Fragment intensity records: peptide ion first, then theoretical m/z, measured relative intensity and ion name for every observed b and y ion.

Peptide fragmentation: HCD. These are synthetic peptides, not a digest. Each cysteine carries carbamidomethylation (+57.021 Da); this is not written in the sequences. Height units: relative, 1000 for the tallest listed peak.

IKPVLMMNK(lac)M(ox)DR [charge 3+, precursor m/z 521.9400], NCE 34
175.119|889 "y(1)"
242.186|255 "b(2)"
290.146|273 "y(2)"
319.152|100 "y(4)++"
339.239|27 "b(3)"
376.174|82 "y(5)++"
437.181|596 "y(3)"
438.307|214 "b(4)"
441.694|60 "y(6)++"
507.214|31 "y(7)++"
551.392|180 "b(5)"
563.756|28 "y(8)++"
637.297|414 "y(4)"
661.817|32 "y(10)++"
682.432|203 "b(6)"
751.340|1000 "y(5)"
813.473|45 "b(7)"
882.381|667 "y(6)"
927.515|29 "b(8)"
1013.421|342 "y(7)"
1126.505|418 "y(8)"
1225.574|70 "y(9)"

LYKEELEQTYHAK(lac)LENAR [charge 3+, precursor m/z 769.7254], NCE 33
175.119|228 "y(1)"
246.156|44 "y(2)"
277.155|121 "b(2)"
360.199|162 "y(3)"
489.242|187 "y(4)"
505.773|313 "y(8)++"
534.292|171 "b(4)"
587.304|84 "y(9)++"
602.326|262 "y(5)"
637.828|97 "y(10)++"
663.335|110 "b(5)"
701.857|144 "y(11)++"
717.849|47 "b(11)++"
753.367|113 "b(12)++"
766.379|258 "y(12)++"
802.442|506 "y(6)"
822.921|355 "y(13)++"
873.479|1000 "y(7)"
887.442|459 "y(14)++"
951.963|661 "y(15)++"
1010.538|658 "y(8)"
1016.011|512 "y(16)++"
1097.542|55 "y(17)++"
1173.601|318 "y(9)"
1274.649|321 "y(10)"
1402.707|107 "y(11)"
1531.750|90 "y(12)"

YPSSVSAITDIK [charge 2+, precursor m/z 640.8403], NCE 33
147.113|283 "y(1)"
260.197|521 "y(2)"
261.123|277 "b(2)"
348.155|79 "b(3)"
375.224|92 "y(3)"
423.750|7 "y(8)++"
435.187|54 "b(4)"
476.271|232 "y(4)"
534.256|45 "b(5)"
559.309|562 "y(11)++"
589.356|137 "y(5)"
621.288|17 "b(6)"
660.393|178 "y(6)"
692.325|59 "b(7)"
747.425|691 "y(7)"
805.409|32 "b(8)"
846.493|232 "y(8)"
933.525|488 "y(9)"
1020.557|1000 "y(10)"
1117.610|223 "y(11)"

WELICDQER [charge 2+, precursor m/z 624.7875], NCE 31
175.119|402 "y(1)"
304.162|34 "y(2)"
316.129|661 "b(2)"
354.142|79 "y(5)++"
410.685|26 "y(6)++"
429.213|161 "b(3)"
432.220|218 "y(3)"
547.247|156 "y(4)"
702.328|16 "b(5)"
707.278|643 "y(5)"
820.362|601 "y(6)"
933.446|1000 "y(7)"
1062.488|249 "y(8)"

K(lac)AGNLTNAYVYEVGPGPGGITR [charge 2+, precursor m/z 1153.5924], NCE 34
175.119|438 "y(1)"
272.160|187 "b(2)"
329.182|177 "b(3)"
443.225|198 "b(4)"
556.309|135 "b(5)"
600.346|170 "y(6)"
754.421|417 "y(8)"
811.442|1000 "y(9)"
825.412|177 "b(15)++"
825.418|177 "y(16)++"
910.510|297 "y(10)"
1039.553|333 "y(11)"
1202.616|733 "y(12)"
1301.685|593 "y(13)"
1464.748|577 "y(14)"
1535.785|326 "y(15)"
1649.817|370 "b(15)"
1649.828|370 "y(16)"
1750.876|242 "y(17)"